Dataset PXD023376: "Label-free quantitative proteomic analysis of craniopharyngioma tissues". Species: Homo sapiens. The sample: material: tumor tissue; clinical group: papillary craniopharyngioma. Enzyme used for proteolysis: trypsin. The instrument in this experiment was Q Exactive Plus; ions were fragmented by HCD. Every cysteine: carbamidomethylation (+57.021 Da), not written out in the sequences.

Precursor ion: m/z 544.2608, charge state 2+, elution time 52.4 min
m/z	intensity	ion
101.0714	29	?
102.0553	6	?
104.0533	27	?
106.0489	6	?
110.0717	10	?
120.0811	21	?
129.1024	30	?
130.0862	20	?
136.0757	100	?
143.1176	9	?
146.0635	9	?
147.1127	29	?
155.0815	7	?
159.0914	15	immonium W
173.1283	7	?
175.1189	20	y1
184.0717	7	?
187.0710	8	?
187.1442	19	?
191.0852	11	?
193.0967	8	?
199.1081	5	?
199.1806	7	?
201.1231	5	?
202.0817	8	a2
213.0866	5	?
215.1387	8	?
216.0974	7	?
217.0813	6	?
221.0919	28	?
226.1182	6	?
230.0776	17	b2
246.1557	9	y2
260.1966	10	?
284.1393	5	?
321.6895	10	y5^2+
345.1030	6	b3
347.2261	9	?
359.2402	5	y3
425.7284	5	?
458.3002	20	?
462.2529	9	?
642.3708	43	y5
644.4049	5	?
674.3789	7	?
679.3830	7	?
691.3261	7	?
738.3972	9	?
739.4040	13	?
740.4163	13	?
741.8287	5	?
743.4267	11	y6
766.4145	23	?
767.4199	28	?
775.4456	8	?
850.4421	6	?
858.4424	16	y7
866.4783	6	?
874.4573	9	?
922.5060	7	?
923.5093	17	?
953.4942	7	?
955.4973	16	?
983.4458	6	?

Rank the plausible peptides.
#1 NDDTPWIAR (99%)

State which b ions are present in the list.
b2 and b3.

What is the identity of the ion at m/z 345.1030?
That peak, m/z 345.1030, is b3: the first 3 residues (NDD), charge 1+.

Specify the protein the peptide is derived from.
Guanylate-binding protein 6 (GBP6, Q6ZN66), residues 587 to 595.

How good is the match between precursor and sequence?
m/z (calc) = 544.2620; error = -2.2 ppm.